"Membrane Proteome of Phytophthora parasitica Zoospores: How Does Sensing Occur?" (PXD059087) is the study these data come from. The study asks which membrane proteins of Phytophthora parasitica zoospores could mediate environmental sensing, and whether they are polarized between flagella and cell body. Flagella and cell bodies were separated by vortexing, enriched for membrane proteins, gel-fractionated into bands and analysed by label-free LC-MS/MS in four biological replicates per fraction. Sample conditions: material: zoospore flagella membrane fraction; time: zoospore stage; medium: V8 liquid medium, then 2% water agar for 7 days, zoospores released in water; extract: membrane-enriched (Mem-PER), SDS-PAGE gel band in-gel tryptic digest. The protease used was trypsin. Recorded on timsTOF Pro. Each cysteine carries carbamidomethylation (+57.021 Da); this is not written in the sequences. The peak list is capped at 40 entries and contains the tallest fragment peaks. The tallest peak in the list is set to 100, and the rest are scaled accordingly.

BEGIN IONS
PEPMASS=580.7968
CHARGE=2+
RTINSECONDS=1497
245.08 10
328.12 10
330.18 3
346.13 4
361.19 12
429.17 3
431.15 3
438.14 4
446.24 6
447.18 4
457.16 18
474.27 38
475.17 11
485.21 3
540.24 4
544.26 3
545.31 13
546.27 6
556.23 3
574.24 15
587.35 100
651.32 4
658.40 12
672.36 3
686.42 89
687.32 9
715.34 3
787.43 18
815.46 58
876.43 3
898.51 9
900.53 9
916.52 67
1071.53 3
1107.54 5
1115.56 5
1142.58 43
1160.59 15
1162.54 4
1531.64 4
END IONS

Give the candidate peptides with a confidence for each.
{"DETEVLLADR": "99%"}

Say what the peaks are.
b2: 245.08
b3-H2O: 328.12
b3: 346.13
y3: 361.19
a4: 447.18
b4-H2O: 457.16
y4: 474.27
b4: 475.17
b5-H2O: 556.23
b5: 574.24
y5: 587.35
y6: 686.42
b6: 687.32
y7: 815.46
y8-H2O: 898.51
y8: 916.52
precursor: 1160.59